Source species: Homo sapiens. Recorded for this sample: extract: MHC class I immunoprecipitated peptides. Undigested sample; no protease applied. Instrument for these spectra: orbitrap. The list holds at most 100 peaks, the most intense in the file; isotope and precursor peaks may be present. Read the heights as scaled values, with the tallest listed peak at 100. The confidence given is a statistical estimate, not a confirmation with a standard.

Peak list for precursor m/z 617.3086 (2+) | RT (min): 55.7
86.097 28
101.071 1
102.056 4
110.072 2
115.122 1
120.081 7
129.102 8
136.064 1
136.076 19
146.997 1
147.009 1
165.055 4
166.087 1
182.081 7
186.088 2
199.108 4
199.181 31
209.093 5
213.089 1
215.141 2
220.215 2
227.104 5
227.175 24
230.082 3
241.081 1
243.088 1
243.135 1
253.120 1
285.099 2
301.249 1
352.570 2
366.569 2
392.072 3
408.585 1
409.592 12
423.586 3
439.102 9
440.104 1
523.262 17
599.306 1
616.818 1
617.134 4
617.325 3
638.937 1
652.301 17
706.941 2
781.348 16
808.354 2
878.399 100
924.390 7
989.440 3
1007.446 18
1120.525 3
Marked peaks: 878.399 is y8; 199.181 is a2; 86.097 is immonium L/I; 227.175 is b2; 136.076 is immonium Y; 1007.446 is y9; 652.301 is y6; 523.262 is y5; 781.348 is y7; 182.081 is y1; 227.104 is internal EP; 209.093 is internal EP-H2O; 102.056 is immonium E; 199.108 is internal EP-CO; 1120.525 is y10; 989.440 is y9-H2O; 215.141 is internal LE-CO; 243.135 is internal LE; 253.120 is y2
Assignment: LLEPEEGGRAY
ID confidence: confident, 99%
Modified residues: none | Monoisotopic mass: 1232.6037 Da | Share of listed intensity explained: 76% | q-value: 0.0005 | Protein match: Tribbles homolog 3 (TRIB3, Q96RU7) | Species: Homo sapiens | Order not fixed by the main ion series: G7-R9